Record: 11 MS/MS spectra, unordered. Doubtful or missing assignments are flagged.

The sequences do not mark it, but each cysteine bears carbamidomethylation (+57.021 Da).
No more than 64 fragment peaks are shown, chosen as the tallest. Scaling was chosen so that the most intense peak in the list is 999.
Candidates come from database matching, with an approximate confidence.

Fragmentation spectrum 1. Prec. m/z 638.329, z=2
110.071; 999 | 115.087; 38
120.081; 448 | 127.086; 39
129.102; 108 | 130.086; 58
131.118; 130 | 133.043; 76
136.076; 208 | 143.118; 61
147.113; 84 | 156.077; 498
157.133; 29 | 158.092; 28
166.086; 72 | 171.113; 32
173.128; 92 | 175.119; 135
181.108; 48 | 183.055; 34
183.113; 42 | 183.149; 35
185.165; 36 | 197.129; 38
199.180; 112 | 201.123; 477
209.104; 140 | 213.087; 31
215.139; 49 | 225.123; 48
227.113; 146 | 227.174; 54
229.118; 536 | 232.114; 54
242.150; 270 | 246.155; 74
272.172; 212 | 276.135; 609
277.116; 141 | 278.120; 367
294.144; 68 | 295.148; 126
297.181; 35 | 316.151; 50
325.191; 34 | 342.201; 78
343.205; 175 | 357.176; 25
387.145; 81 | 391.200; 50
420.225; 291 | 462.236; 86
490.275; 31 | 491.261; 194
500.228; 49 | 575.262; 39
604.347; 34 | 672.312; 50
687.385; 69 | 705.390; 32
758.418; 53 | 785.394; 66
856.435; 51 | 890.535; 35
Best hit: no confident match

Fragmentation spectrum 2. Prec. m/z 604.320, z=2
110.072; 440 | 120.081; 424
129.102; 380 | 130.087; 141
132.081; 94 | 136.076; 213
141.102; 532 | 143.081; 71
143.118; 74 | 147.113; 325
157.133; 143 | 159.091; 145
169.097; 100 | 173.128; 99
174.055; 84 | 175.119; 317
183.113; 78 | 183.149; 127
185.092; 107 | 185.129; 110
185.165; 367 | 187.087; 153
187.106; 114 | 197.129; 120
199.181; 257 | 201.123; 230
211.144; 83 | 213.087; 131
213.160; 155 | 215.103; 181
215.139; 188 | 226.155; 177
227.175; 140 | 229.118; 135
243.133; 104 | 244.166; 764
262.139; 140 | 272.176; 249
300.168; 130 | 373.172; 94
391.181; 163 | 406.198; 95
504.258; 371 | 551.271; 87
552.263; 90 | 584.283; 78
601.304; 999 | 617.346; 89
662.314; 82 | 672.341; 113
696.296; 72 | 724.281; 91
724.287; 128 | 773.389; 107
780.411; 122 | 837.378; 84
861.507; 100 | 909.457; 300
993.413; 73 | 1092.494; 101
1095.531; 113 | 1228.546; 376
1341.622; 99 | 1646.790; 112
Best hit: unassigned

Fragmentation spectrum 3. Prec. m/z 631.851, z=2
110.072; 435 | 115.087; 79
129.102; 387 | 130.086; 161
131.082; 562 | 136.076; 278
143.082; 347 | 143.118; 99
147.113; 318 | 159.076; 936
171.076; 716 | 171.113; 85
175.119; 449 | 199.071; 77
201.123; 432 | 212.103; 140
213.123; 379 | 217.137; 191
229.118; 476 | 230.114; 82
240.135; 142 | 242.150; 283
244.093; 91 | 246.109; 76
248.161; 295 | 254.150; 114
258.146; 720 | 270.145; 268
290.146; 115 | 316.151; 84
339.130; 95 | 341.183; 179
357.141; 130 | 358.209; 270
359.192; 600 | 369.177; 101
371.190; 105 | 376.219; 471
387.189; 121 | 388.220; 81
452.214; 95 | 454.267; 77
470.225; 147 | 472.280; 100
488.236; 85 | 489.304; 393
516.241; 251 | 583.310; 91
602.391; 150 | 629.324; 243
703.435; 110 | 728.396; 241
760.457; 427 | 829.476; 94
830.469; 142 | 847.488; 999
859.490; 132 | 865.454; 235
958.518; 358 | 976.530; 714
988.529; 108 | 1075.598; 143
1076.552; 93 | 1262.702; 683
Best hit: unknown

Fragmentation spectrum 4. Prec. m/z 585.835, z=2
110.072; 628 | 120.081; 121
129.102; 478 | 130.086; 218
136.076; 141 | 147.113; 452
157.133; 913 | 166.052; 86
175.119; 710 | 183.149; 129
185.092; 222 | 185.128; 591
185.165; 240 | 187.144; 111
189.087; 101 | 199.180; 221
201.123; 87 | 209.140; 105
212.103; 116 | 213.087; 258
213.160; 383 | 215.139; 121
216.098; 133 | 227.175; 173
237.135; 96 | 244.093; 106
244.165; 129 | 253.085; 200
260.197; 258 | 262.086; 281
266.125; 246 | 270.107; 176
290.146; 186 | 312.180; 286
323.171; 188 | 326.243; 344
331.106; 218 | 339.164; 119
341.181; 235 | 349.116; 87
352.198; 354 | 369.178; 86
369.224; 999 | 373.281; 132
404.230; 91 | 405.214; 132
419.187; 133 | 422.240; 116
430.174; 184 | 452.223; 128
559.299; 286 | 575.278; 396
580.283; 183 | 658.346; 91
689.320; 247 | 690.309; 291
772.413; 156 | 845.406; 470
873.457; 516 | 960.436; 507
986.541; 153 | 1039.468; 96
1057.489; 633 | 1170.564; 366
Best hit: ALITNVHQFK, probability 95%
Chemical formula: C54H87N15O14
Bonds covered: 6 of 9
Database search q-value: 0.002
Peak identities:
immonium H: 110.072
immonium F: 120.081
y1-H2O: 129.102
y1-NH3: 130.086
y1: 147.113
a2: 157.133
b2: 185.128
y3-H2O: 404.230
y3-NH3: 405.214
y3: 422.240
internal-TNVH: 452.223
y4: 559.299
y6: 772.413
y7: 873.457
y8: 986.541

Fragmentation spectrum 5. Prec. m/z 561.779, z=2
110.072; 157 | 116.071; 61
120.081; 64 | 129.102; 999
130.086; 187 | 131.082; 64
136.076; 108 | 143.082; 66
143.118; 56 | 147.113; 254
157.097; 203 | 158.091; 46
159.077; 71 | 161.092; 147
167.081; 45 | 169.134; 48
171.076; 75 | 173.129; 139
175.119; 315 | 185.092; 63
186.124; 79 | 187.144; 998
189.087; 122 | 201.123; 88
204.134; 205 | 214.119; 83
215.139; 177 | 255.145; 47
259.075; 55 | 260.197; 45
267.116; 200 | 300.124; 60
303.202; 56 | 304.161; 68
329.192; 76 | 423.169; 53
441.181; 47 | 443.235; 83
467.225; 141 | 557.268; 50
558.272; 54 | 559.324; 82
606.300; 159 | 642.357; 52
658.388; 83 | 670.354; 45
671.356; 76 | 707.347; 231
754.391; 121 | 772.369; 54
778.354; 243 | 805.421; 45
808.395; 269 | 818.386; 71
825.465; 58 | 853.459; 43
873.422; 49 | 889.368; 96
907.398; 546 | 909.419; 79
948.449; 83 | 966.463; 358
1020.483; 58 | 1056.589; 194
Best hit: GVGTTTYNGPR, probability 98%
Chemical formula: C47H75N15O17
Bonds covered: 8 of 10
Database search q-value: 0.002
Peak identities:
a2: 129.102
immonium Y: 136.076
b2: 157.097
y1-NH3: 158.091
y1: 175.119
a3: 186.124
b3: 214.119
y2-NH3: 255.145
y3: 329.192
y4: 443.235
y5: 606.300
y6: 707.347
y7: 808.395
b10: 948.449
y9: 966.463

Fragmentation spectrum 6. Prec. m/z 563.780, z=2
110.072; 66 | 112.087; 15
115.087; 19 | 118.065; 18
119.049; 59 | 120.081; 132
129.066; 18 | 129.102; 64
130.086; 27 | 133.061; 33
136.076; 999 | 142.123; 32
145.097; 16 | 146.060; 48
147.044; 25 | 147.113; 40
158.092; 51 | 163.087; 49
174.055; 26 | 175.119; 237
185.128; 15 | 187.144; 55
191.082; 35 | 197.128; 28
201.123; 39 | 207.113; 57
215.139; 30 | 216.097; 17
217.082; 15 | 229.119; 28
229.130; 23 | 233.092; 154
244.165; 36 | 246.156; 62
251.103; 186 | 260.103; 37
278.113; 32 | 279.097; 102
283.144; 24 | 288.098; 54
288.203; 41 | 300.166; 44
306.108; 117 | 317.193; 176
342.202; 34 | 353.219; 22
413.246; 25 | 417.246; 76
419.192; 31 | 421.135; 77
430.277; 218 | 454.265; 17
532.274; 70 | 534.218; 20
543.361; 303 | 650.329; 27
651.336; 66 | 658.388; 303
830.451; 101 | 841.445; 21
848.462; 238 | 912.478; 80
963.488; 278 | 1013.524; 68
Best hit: unidentified

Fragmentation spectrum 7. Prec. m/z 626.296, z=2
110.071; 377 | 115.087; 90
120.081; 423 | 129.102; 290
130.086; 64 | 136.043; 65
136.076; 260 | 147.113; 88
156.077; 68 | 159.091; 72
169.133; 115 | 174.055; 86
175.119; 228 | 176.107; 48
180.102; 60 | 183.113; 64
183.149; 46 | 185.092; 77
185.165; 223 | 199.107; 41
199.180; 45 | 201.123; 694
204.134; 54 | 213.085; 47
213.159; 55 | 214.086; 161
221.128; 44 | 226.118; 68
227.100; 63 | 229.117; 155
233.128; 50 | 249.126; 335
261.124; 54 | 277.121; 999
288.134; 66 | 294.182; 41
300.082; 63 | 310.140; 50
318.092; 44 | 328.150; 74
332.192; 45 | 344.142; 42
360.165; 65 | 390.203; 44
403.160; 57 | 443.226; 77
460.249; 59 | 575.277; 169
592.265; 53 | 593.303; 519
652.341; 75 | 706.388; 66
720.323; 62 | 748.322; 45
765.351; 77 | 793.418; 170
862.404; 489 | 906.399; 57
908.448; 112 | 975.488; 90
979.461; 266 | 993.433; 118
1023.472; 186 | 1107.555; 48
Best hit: unknown

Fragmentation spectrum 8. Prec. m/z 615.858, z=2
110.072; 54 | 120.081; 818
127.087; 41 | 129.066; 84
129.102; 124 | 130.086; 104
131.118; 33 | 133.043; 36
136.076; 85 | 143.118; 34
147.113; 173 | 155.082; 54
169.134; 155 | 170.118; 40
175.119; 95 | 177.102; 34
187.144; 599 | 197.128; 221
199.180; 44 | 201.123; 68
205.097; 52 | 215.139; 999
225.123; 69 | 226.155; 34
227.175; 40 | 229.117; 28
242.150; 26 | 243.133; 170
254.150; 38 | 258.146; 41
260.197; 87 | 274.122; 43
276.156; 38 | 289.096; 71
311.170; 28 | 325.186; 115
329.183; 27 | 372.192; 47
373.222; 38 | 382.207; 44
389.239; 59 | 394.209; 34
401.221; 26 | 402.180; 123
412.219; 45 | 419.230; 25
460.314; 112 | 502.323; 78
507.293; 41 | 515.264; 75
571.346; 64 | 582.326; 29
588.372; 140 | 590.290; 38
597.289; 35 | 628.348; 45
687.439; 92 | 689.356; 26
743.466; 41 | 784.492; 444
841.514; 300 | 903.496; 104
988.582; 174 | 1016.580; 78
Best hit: TLLCQILLEK, probability 95%
Chemical formula: C55H99N13O16S
Bonds covered: 7 of 9
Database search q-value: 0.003
Peak identities:
y1-H2O: 129.102
y1-NH3: 130.086
immonium C(cam): 133.043
y1: 147.113
a2: 187.144
b2-H2O: 197.128
b2: 215.139
y2-H2O: 258.146
y2: 276.156
y3: 389.239
internal-LCQ: 402.180
y4: 502.323
internal-LLCQ: 515.264
y6: 743.466
y7: 903.496
y8: 1016.580

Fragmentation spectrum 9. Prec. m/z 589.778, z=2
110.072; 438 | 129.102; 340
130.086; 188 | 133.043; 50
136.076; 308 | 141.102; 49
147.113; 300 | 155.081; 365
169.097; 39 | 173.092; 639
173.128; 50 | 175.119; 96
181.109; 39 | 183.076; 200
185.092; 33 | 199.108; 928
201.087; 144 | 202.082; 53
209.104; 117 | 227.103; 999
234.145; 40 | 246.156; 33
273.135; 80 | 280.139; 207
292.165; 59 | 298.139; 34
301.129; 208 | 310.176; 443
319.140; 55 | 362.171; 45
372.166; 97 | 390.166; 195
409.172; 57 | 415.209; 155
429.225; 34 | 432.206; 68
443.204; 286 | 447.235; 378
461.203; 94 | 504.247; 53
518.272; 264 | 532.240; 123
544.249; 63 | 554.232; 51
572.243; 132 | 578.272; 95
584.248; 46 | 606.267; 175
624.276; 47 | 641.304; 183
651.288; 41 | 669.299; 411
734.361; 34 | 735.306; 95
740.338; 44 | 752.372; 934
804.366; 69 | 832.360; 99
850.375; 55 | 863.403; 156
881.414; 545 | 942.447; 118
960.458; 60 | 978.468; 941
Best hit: EAPEYAAHYK, probability 99%
Chemical formula: C54H75N13O17
Bonds covered: 7 of 9
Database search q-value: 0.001
Peak identities:
immonium H: 110.072
y1-H2O: 129.102
y1-NH3: 130.086
immonium Y: 136.076
internal-AP-CO: 141.102
y1: 147.113
internal-AP: 169.097
a2: 173.092
internal-AH-CO: 181.109
b2-H2O: 183.076
internal-PE-CO: 199.108
b2: 201.087
internal-AH: 209.104
internal-PE: 227.103
internal-HY-CO: 273.135
internal-AAH: 280.139
y2-H2O: 292.165
b3: 298.139
internal-HY: 301.129
y2: 310.176
internal-AHY: 372.166
internal-PEY: 390.166
b4-H2O: 409.172
y3-H2O: 429.225
y7-H2O++: 432.206
internal-YAAH: 443.204
y3: 447.235
internal-APEY: 461.203
y4: 518.272
internal-PEYAA: 532.240
internal-PEYAAH: 669.299
y6: 752.372
y7-H2O: 863.403
y7: 881.414
y8-H2O: 960.458
y8: 978.468

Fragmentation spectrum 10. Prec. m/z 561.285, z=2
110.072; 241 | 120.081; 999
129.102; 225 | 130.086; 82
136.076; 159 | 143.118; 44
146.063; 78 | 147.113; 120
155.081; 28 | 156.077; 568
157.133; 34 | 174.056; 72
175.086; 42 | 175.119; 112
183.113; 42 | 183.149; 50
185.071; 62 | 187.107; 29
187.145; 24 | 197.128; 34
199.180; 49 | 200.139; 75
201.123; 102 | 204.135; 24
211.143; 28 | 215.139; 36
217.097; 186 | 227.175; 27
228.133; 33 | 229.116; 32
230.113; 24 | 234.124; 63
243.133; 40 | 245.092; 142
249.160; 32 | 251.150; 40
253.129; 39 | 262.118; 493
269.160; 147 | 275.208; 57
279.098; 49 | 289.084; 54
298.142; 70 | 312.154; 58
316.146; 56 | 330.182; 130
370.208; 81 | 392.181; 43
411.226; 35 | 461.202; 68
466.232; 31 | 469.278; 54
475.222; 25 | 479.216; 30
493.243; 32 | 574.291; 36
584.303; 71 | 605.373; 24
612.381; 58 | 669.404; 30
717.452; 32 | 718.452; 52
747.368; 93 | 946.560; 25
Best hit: no reliable match

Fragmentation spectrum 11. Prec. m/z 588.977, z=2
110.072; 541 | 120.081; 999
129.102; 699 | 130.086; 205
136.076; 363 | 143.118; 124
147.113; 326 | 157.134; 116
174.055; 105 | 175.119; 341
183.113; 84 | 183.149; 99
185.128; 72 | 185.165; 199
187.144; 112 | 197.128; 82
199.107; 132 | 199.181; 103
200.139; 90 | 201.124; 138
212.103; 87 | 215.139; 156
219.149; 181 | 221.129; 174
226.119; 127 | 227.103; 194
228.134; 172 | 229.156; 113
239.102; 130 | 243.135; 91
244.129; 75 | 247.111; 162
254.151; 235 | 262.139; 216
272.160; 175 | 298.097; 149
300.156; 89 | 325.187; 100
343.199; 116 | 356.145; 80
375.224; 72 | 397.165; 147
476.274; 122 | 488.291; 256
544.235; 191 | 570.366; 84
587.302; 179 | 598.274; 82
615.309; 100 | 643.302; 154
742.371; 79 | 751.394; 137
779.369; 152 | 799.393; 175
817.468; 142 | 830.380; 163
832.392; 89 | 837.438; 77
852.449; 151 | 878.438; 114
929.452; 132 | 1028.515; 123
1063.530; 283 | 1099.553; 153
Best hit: no confident match

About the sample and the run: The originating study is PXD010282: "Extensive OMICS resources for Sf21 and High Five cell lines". The study covers Spodoptera frugiperda and Trichoplusia ni. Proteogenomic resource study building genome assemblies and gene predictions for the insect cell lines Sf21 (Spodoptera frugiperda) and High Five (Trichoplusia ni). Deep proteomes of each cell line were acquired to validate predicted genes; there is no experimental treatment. Cell pellets lysed by sonication in RapiGest, reduced/alkylated, TCA precipitated, LysC/trypsin digested, HLB desalted, offline high-pH RP fractionation into 10 pooled fractions; nanoLC-MS/MS DDA HCD on Orbitrap Fusion Lumos. Protease for the digest: trypsin. These are deconvoluted peaks, so an ion of higher charge, the precursor included, can appear at its 1+ m/z.